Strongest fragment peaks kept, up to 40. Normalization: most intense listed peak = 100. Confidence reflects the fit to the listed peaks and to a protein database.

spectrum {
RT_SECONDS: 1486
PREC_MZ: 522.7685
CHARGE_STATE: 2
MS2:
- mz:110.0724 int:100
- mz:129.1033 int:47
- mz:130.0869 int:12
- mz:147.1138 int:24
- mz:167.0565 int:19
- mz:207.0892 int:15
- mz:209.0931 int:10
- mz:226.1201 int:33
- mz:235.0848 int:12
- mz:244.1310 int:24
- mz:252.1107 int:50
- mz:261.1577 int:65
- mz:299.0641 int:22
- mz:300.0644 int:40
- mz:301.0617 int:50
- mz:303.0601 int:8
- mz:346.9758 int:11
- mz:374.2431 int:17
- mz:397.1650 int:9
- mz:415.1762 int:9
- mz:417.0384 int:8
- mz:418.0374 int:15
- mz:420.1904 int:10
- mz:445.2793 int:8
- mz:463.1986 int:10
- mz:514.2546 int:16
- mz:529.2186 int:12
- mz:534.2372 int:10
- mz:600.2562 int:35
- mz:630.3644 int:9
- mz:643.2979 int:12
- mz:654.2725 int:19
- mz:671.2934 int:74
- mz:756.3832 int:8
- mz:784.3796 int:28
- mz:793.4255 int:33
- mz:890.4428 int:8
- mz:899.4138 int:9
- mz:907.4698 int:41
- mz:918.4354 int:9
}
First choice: HNYNAAINK
Assignment confidence: very strong
Could also be: none found
Modified residues: none | Elemental formula: C45H69N15O14 | Bonds covered: 8 of 8 | From protein: Coagulation factor IX (F9, P00740) | Position in protein: 303-311 | Neutral mass: 1043.522 Da | Order not fixed by the main ion series: none
Peak identities:
110.0724 → imm H
129.1033 → y1-H2O
130.0869 → y1-NH3
147.1138 → y1
235.0848 → b2-NH3
244.1310 → y2-NH3
252.1107 → b2
261.1577 → y2
374.2431 → y3
397.1650 → b3-H2O
415.1762 → b3
420.1904 → internal-YNAA
445.2793 → y4
463.1986 → internal-NYNA
514.2546 → p-NH3++
529.2186 → b4
600.2562 → b5
630.3644 → y6
643.2979 → a6
654.2725 → b6-NH3
671.2934 → b6
756.3832 → a7
784.3796 → b7
793.4255 → y7
890.4428 → y8-NH3
907.4698 → y8

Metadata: Taxonomy: Homo sapiens. Fragmentation = HCD.